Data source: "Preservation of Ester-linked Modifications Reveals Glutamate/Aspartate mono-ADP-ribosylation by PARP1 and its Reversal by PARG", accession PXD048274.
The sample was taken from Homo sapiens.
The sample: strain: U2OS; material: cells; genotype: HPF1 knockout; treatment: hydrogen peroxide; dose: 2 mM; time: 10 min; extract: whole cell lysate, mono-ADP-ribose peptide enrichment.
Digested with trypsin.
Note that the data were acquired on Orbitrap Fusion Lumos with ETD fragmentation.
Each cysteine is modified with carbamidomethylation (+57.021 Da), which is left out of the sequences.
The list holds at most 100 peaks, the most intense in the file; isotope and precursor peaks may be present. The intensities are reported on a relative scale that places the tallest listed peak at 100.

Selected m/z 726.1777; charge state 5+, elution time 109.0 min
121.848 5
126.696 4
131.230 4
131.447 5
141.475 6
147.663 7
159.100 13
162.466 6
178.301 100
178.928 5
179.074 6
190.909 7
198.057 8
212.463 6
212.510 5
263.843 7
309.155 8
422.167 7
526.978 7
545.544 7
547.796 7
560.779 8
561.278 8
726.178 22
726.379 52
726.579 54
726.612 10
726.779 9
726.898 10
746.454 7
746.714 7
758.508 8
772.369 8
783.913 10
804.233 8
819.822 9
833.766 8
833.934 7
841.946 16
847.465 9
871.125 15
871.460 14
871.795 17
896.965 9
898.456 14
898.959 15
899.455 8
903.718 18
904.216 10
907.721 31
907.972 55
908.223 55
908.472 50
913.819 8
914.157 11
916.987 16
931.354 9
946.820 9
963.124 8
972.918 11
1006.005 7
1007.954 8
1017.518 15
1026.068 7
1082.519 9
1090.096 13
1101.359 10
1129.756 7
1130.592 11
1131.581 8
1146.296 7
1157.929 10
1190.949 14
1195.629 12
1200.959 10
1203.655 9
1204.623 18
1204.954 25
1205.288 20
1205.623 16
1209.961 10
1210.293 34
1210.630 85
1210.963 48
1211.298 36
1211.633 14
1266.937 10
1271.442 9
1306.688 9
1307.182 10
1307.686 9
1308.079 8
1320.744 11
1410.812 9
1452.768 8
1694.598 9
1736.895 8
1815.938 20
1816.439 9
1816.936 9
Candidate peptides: {"M[+15.9949]VEADRPGKLFIGGLNTETNEKALEAVFGKYGR": "80%", "MVEADRP[+15.9949]GKLFIGGLNTETNEKALEAVFGKYGR": "5%"}
Positional isomers that this scan does not fully resolve.
Observed mass: 3625.852 Da
Peak annotations, taking the likeliest candidate: 159.100 -> z1 | 833.934 -> z15²⁺ | 1006.005 -> z18²⁺ | 746.714 -> z21³⁺ | 871.125 -> z24³⁺ | 913.819 -> z25³⁺ | 1017.518 -> c9 | 1130.592 -> c10 | 916.987 -> c17²⁺ | 726.178 -> p⁵⁺ | 726.379 -> p⁵⁺ M+1 | 726.579 -> p⁵⁺ M+2 | 726.779 -> p⁵⁺ M+3 | 871.460 -> z24³⁺ M+1 | 871.795 -> z24³⁺ M+2 | 914.157 -> z25³⁺ M+1